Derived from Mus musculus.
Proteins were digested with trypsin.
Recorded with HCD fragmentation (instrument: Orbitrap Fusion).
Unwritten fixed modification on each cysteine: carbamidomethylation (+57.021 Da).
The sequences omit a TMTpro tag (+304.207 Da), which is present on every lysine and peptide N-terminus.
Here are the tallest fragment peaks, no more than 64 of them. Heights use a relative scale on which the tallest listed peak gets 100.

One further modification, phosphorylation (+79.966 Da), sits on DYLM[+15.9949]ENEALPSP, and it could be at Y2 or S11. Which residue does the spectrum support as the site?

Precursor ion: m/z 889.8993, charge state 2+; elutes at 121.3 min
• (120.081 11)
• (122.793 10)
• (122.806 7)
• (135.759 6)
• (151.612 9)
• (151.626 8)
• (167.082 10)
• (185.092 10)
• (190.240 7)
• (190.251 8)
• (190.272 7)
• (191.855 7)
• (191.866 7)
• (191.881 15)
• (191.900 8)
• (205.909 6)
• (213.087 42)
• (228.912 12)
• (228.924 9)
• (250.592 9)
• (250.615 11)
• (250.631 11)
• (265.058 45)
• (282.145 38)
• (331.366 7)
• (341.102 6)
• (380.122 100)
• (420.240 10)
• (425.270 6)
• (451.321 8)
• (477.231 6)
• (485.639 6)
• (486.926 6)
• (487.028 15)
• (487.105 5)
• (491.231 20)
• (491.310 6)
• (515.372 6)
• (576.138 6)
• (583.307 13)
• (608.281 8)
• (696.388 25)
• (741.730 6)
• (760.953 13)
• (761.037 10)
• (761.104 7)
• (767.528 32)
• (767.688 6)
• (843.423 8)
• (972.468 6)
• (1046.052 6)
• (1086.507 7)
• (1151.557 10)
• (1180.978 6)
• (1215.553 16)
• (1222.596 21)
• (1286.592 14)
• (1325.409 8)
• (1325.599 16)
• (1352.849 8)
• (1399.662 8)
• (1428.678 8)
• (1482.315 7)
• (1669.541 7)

DYLM[+15.9949]ENEALPS[+79.9663]P, with S11 as the site. The signal assigned to y3 at 380.122, b3 at 696.388 and b7 at 1215.553 is compatible with S11 and not with Y2.

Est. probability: 99%
Identified fragments:
- 380.122: y3
- 265.058: y2-H2O
- 282.145: y3-H3PO4
- 696.388: b3
- 1222.596: b8-CH4SO
- 1215.553: b7
- 1286.592: b8
- 583.307: b2
- 1151.557: b7-CH4SO
- 420.240: b1
- 185.092: y2-H3PO4
- 843.423: b4
- 1399.662: b9
- 1086.507: b6
- 972.468: b5